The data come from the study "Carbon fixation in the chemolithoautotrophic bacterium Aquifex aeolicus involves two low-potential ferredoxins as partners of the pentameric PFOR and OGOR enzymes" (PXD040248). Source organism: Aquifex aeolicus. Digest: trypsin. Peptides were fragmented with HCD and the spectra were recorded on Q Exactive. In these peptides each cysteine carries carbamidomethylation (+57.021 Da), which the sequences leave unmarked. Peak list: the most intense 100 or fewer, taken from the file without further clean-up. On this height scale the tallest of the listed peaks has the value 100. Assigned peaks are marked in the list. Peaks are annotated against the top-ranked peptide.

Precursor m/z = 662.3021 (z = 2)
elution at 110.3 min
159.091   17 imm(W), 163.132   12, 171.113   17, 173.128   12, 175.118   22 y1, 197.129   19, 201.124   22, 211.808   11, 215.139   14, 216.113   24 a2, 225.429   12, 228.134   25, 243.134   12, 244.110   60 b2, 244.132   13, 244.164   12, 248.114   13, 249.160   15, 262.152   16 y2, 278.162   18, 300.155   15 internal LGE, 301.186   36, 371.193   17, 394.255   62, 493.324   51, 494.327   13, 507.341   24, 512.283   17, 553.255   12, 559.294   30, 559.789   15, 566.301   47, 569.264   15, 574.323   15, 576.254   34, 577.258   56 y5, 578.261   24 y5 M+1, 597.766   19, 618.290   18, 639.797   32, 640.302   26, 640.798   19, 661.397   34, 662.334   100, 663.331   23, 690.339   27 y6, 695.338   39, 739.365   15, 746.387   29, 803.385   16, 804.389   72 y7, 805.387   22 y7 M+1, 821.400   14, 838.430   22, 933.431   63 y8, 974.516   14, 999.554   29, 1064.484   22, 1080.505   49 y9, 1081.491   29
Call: GWFENLGEESR (confidence 0.99)
Calculated monoisotopic mass: 1322.5891 Da
Share of listed intensity explained: 30%
Cleavages seen: 7 of 10
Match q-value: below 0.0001
Protein: 4-alpha-glucanotransferase (malQ, O66937)
Position in protein: 391-401